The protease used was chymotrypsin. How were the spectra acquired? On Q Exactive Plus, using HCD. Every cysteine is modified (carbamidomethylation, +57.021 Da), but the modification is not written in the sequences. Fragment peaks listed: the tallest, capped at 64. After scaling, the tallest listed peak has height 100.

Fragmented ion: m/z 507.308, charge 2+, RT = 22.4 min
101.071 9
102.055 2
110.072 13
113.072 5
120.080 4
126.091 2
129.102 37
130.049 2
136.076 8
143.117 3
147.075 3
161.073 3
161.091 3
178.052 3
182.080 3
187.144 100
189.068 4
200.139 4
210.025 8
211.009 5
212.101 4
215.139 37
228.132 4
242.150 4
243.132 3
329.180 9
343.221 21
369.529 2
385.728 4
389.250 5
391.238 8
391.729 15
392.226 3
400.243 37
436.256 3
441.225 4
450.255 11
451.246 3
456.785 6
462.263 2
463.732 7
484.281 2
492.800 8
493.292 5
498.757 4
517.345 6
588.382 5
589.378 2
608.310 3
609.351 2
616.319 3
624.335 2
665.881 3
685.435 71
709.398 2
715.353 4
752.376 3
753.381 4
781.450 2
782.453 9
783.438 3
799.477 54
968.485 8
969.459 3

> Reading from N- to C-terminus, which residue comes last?
Threonine, i.e. T.

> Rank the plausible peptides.
TINPAKRIT
Certainty: near certain
Other contenders: none

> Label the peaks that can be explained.
102.055: y1-H2O; 187.144: a2; 200.139: internal AK; 212.101: internal NP; 215.139: b2; 228.132: internal IN; 329.180: b3; 343.221: y6^2+; 389.250: y3; 391.238: b7^2+; 391.729: y7-NH3^2+; 400.243: y7^2+; 456.785: y8^2+; 517.345: y4; 588.382: y5; 685.435: y6; 782.453: y7-NH3; 799.477: y7

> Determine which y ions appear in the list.
y3, y4, y5, y6, y7 and y8.